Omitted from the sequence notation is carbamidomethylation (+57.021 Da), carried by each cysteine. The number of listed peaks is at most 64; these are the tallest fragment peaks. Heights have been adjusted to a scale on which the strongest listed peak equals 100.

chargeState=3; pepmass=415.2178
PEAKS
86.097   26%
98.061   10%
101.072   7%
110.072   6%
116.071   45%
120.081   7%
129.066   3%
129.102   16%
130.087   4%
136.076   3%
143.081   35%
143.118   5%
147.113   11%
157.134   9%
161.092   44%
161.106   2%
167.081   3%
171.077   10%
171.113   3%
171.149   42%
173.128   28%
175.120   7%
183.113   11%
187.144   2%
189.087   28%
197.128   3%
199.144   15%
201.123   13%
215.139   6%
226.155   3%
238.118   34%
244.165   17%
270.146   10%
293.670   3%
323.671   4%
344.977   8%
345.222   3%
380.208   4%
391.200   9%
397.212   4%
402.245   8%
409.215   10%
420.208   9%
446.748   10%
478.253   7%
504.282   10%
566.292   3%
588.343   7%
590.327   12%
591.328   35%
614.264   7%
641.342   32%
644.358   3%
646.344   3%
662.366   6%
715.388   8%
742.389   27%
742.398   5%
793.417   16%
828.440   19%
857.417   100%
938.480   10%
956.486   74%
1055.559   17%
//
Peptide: STVVN[Deamidated]THLM[Oxidation]PK
Chance of being right: 0.99
Next best: -
Elemental formula: C53H90N14O18S
Mass error: +3.0 ppm
Explained intensity: 64%
Bond coverage: 9 of 10
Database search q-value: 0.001
Ion assignments: 147.11 is y1, 244.17 is y2, 391.20 is y3, 504.28 is y4, 641.34 is y5, 742.39 is y6, 857.42 is y7, 956.49 is y8, 1055.56 is y9, 189.09 is b2, 129.10 is y1-H2O, 130.09 is y1-NH3, 226.16 is y2-H2O, 793.42 is y7-CH4SO, 420.21 is y7-H2O++, 938.48 is y8-H2O, 171.08 is b2-H2O, 270.15 is b3-H2O, 161.09 is a2, 409.22 is p-H2O+++, 171.15 is VV-CO internal, 173.13 is TV-CO internal, 183.11 is TV-H2O internal, 199.14 is VV internal, 201.12 is TV internal, 86.10 is Imm-L/I, 110.07 is Imm-H

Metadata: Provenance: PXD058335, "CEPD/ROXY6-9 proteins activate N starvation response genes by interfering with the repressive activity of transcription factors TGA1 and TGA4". Sample from Arabidopsis thaliana. Proximity labeling (TurboID) was used to identify proteins near the glutaredoxin-like protein ROXY9/CEPD in Arabidopsis roots, to understand how CEPDs activate nitrogen starvation response genes through TGA1/TGA4 transcription factors. Roots from UBQ10:HA2-TurboID-ROXY9 lines (cepd quadruple mutant background) and a UBQ10:HA2-TurboID control line, grown under full-nutrition or full-to-low nitrogen transfer regimes, were biotin-labeled in 4 independent experiments. Sample details: strain: Col-0; material: root; treatment: biotin 150 µM, 1 h; extract: streptavidin pull-down of biotinylated proteins. The enzyme used for digestion was trypsin. Data were collected on Q Exactive HF. The software merged each recognised isotope cluster into one peak at charge 1.